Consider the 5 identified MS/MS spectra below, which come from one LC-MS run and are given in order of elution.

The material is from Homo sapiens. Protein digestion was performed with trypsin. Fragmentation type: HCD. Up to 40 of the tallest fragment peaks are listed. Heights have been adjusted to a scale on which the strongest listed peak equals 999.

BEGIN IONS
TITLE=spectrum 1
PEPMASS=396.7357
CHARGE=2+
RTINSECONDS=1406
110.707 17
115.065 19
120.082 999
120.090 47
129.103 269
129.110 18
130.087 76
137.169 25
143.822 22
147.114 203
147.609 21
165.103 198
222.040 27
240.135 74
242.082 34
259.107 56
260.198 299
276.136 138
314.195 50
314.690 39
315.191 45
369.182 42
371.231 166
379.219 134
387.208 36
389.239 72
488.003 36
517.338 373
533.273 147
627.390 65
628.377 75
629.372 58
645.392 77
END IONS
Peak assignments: y1+ = 147.114 | y2+ = 260.198 | y3+ = 389.239 | y4+ = 517.338 | y5+ = 645.392 | b2+ = 276.136 | b4+ = 533.273 | y1-H2O+ = 129.103 | y1-NH3+ = 130.087 | y3-H2O+ = 371.231 | y5-H2O+ = 627.390 | y5-NH3+ = 628.377 | y5-H2O++ = 314.195 | y5-NH3++ = 314.690 | b2-NH3+ = 259.107 | b3-NH3+ = 387.208 | immonium F = 120.082
Match: FQKELK
Chance of being right: 99%
Other contenders: none close
Matched intensity: 79%
Source protein: Branched-chain-amino-acid aminotransferase, mitochondrial (BCAT2, O15382)
Position in protein: 372-377

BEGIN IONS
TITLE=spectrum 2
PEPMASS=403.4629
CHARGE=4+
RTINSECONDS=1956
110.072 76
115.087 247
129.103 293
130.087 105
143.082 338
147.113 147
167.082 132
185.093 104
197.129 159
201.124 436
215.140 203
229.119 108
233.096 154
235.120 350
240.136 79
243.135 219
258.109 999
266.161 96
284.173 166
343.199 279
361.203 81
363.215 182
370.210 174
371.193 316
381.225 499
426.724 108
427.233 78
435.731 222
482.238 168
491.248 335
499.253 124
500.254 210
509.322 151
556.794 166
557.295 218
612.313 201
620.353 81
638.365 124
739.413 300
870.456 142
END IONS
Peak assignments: y1+ = 147.113 | y2+ = 284.173 | y3+ = 381.225 | y4+ = 509.322 | y5+ = 638.365 | y6+ = 739.413 | y6++ = 370.210 | y7+ = 870.456 | y7++ = 435.731 | y8++ = 500.254 | y9++ = 556.794 | b2+ = 143.082 | b3+ = 258.109 | b4+ = 371.193 | b5+ = 499.253 | y1-H2O+ = 129.103 | y1-NH3+ = 130.087 | y2-H2O+ = 266.161 | y3-H2O+ = 363.215 | y6-H2O++ = 361.203 | y7-H2O++ = 426.724 | y8-H2O++ = 491.248 | y10-NH3++ = 612.313 | a2+ = 115.087 | a4+ = 343.199 | int DL-CO = 201.124 | int LE-CO = 215.140 | int DL = 229.119 | int MT = 233.096 | int PH = 235.120 | int LE = 243.135 | immonium H = 110.072 | y9++ iso1 = 557.295
Match: AADLQLEMTQ[+0.9840]KPHK
Chance of being right: 99%
Other contenders: none close
Matched intensity: 91%
Source protein: Branched-chain-amino-acid aminotransferase, mitochondrial (BCAT2, O15382)
Position in protein: 34-47

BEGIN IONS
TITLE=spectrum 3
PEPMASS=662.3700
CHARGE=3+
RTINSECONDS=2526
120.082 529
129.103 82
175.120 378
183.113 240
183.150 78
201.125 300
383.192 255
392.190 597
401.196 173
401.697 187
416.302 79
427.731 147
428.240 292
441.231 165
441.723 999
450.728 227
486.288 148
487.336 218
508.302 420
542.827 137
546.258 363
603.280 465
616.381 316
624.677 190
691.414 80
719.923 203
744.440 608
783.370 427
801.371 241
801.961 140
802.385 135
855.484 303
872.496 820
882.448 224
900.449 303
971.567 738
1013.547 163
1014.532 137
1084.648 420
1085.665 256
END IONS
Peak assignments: y1+ = 175.120 | y3+ = 416.302 | y4+ = 487.336 | y5+ = 616.381 | y6+ = 744.440 | y7+ = 872.496 | y8+ = 971.567 | y8++ = 486.288 | y9+ = 1084.648 | y9++ = 542.827 | y12++ = 691.414 | y13++ = 719.923 | b8+ = 802.385 | b10+ = 1014.532 | y7-NH3+ = 855.484 | y7-NH3++ = 428.240 | int TV-H2O = 183.113 | int TV = 201.125
Match: [+42.0106]-LGGNYGPTVLVQQEALKR
Chance of being right: 99%
Other contenders: none close
Matched intensity: 46%
Source protein: Branched-chain-amino-acid aminotransferase, mitochondrial (BCAT2, O15382)
Position in protein: 230-247

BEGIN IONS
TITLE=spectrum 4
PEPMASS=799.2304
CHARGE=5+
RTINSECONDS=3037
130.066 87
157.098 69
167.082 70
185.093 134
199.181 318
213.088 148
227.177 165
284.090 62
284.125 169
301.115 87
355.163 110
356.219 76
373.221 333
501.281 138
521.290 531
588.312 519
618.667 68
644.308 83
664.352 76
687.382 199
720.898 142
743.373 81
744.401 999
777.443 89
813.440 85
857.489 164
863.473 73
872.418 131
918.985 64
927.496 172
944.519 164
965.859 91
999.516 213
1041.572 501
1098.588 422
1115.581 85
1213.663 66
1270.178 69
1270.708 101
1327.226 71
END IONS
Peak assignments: y3+ = 373.221 | y4+ = 501.281 | y5+ = 588.312 | y6+ = 687.382 | y7+ = 744.401 | y8+ = 857.489 | y9+ = 944.519 | y10+ = 1041.572 | y10++ = 521.290 | y24++ = 1270.708 | b2+ = 227.177 | b3+ = 356.219 | b7+ = 813.440 | b8+ = 999.516 | b9+ = 1098.588 | y9-NH3+ = 927.496 | a2+ = 199.181 | int GV = 157.098 | int PS-H2O = 167.082 | int PS = 185.093 | int PD = 213.088 | int PDA = 284.125 | int GNE = 301.115 | int PDAA = 355.163
Match: LIEVDKDWVPDAAGTSLYVRPVLIGNEPSLGVSQPTR
Chance of being right: 90%
Other contenders: none close
Matched intensity: 81%
Source protein: Branched-chain-amino-acid aminotransferase, mitochondrial (BCAT2, O15382)
Position in protein: 151-187

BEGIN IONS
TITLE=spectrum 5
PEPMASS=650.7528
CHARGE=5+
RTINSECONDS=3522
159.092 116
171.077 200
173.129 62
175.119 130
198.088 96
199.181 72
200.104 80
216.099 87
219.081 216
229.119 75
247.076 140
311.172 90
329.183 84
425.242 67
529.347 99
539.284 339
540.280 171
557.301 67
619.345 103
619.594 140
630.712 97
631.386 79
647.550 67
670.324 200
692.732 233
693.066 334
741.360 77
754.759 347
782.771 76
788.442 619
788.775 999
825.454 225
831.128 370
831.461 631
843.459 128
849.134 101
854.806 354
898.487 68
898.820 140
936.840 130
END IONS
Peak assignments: y1+ = 175.119 | y4+ = 529.347 | y15+++ = 630.712 | y17+++ = 692.732 | y18+++ = 754.759 | y19+++ = 788.442 | y20+++ = 831.128 | y21+++ = 854.806 | y22+++ = 898.487 | b2+ = 216.099 | b3+ = 329.183 | b2-H2O+ = 198.088 | b3-H2O+ = 311.172 | b4-NH3+ = 425.242 | b5-H2O+ = 539.284 | b6-H2O+ = 670.324 | b7-H2O+ = 741.360 | int AQ = 200.104 | int DM-CO = 219.081 | int LD = 229.119 | int DM = 247.076 | immonium W = 159.092 | y17+++ iso1 = 693.066 | y19+++ iso1 = 788.775 | y20+++ iso1 = 831.461 | y22+++ iso1 = 898.820
Match: QSLLDMAQTWGEFRVVERTITMKQLLR
Chance of being right: 90%
Other contenders: none close
Matched intensity: 79%
Source protein: Branched-chain-amino-acid aminotransferase, mitochondrial (BCAT2, O15382)
Position in protein: 299-325